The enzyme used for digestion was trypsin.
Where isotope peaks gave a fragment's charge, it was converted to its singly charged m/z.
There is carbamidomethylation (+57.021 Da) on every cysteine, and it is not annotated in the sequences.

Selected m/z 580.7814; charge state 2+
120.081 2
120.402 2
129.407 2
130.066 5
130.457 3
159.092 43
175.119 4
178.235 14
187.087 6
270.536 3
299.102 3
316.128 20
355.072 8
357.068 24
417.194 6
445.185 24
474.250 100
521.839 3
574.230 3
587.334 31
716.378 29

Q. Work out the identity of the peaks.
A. {"175.12": "y1 +R", "474.25": "y4 +PMA", "587.33": "y5 +L", "716.38": "y6 +E", "445.19": "b3 +[Gln->pyro-Glu]-QFW", "574.23": "b4 +E", "417.19": "a3", "316.13": "int(WE)", "120.08": "immonium F", "159.09": "immonium W"}

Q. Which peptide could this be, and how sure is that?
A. [Gln->pyro-Glu]-QFWELPMAR
Confidence in the match: high, 99%

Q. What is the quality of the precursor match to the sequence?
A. The theoretical value, m/z 580.7815, yields a relative error of -0.2 ppm.

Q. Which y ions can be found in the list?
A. y1, y4, y5 and y6.